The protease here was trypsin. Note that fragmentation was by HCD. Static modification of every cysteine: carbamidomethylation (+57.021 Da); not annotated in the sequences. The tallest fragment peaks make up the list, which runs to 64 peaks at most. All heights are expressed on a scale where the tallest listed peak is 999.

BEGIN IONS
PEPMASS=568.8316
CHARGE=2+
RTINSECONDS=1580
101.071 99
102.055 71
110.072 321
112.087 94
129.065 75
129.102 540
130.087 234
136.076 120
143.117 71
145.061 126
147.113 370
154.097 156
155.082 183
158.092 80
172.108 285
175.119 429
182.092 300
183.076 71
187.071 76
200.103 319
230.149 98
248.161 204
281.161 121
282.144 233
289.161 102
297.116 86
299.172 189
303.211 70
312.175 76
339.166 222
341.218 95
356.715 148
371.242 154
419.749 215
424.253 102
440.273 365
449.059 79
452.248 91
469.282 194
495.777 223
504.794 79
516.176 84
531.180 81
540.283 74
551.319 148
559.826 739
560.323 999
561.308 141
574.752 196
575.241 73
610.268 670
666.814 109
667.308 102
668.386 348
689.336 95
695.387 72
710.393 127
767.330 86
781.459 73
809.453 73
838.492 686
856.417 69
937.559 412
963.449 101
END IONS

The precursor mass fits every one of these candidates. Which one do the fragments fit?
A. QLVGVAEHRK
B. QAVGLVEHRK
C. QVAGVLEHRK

Option B. The b and y ion matches total 6 for A, 13 for B and 9 for C.

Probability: 99%
Peak annotations: 147.11: y1; 303.21: y2; 440.27: y3; 668.39: y5; 781.46: y6; 838.49: y7; 419.75: y7++; 937.56: y8; 504.79: y9++; 200.10: b2; 299.17: b3; 469.28: b5; 495.78: b9++; 129.10: y1-H2O; 130.09: y1-NH3; 182.09: b2-H2O; 183.08: b2-NH3; 281.16: b3-H2O; 282.14: b3-NH3; 339.17: b4-NH3; 452.25: b5-NH3; 551.32: b6-NH3; 101.07: a1; 172.11: a2; 559.83: prec-H2O++; 560.32: prec-NH3++; 341.22: int(AVGL); 102.06: imm E; 110.07: imm H; 112.09: imm R-NH3